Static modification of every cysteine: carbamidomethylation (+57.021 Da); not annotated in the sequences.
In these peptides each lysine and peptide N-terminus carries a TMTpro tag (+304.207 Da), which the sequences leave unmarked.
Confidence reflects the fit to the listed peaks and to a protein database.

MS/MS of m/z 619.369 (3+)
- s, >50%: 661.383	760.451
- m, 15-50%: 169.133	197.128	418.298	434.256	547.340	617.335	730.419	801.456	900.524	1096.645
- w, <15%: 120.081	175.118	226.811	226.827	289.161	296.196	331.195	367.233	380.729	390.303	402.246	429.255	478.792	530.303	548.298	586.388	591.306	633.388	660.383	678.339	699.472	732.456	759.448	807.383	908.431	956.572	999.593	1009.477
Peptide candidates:
#1 ELNVPVVALSQLNR	0.99
Monoisotopic mass: 1855.0852 Da; Bond coverage: 13 of 13; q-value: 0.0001; Stretches of unproven order: none
Interpreted peaks: 169.13 = VP-CO internal, 175.12 = y(1), 197.13 = VP internal, 289.16 = y(2), 296.20 = VPV internal, 367.23 = PVVA internal, 402.25 = y(3), 434.26 = b(1), 530.30 = y(4), 547.34 = b(2), 617.34 = y(5), 633.39 = a(3), 661.38 = b(3), 730.42 = y(6), 732.46 = a(4), 760.45 = b(4), 801.46 = y(7), 900.52 = y(8), 956.57 = b(6), 999.59 = y(9), 1096.65 = y(10)
Likely interfering peptide: IPALFTTESSELSR, 3+, precursor 619.01. Ions: 586.39 = b(3), 591.31 = y(5), 678.34 = y(6), 699.47 = b(4), 807.38 = y(7), 908.43 = y(8), 1009.48 = y(9)

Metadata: The proteins had been digested by trypsin. Instrument for these spectra: Orbitrap Fusion Lumos.